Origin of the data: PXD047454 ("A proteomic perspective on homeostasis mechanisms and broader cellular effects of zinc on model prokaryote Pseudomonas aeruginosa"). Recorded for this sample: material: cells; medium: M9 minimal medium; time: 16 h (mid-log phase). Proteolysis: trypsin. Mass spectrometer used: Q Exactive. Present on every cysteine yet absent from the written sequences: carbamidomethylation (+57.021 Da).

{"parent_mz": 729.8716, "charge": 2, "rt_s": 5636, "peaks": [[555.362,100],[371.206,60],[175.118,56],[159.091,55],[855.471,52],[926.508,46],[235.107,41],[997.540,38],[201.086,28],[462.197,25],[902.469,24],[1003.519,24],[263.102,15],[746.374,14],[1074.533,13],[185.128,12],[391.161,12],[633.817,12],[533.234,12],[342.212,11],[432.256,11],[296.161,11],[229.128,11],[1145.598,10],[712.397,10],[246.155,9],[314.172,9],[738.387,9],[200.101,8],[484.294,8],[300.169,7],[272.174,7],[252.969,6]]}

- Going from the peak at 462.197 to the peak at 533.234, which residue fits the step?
  A difference of 71.037 is observed; it matches alanine (A), residue mass 71.037.

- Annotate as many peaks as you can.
  175.12 [y1 +R]; 246.16 [y2 +A]; 555.36 [y5 +PVL]; 855.47 [y8 +GQD]; 926.51 [y9 +A]; 997.54 [y10 +A]; 263.10 [b2 +DF]; 391.16 [b3 +Q]; 462.20 [b4 +A]; 533.23 [b5 +A]; 229.13 [y2-NH3]; 342.21 [y3-NH3]; 235.11 [a2]; 185.13 [internal-LA]; 200.10 [internal-QA]

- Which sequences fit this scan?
  1. DFQAAAGQDPVLAR (confidence 0.99)
Likely co-fragmented peptide: EALAATGVQADLSGR/2 at m/z 729.88, with 201.09 [b2]; 314.17 [b3]; 432.26 [y4]; 746.37 [y7]; 902.47 [y9]; 1003.52 [y10]